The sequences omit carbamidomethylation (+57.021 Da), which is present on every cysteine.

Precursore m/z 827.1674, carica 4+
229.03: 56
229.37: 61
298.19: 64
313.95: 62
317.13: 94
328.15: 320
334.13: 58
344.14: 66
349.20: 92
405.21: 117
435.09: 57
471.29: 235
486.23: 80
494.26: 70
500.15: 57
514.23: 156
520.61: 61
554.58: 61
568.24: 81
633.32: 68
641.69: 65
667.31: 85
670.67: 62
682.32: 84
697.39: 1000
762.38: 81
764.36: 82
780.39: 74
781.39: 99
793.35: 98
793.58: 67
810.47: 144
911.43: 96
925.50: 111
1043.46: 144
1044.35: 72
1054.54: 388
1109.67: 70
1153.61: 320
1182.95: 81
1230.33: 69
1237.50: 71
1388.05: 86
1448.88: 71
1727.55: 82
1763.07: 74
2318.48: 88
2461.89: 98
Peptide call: FDSFAVIMLCVGIPTEWSVVEDLPEGPAVK, probability 90%
PTMs: only the fixed ones
Chemical formula: C152H233N33O45S2
Theoretical neutral mass: 3304.6400 Da
Mass error: +0.2 ppm
Bonds covered: 10 of 29
Neutral mass: 3304.640 Da
Residues the ladder does not order: F1-A5, L9-V19, P24-E25, G26-K30
Peaks accounted for:
int(CVG) 317.13
int(PTE) 328.15
int(VED) 344.14
y7++ 349.20
int(SFAV) 405.21
y5 471.29
int(PTEW) 514.23
b5 568.24
b6 667.31
y7 697.39
b7-H2O 762.38
b7 780.39
y8 810.47
b8 911.43
y9 925.50
y10 1054.54
y11 1153.61

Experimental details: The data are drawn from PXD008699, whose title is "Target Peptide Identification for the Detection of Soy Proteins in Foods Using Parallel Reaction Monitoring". Sample organism: Glycine max. Conditions of this sample: material: seed (soy ingredient); extract: Tris-HCl urea DTT PVPP buffer, tryptic digest. The peptides come from proteins digested with trypsin. Mass spectrometer: Q Exactive. Fragmentation method: HCD.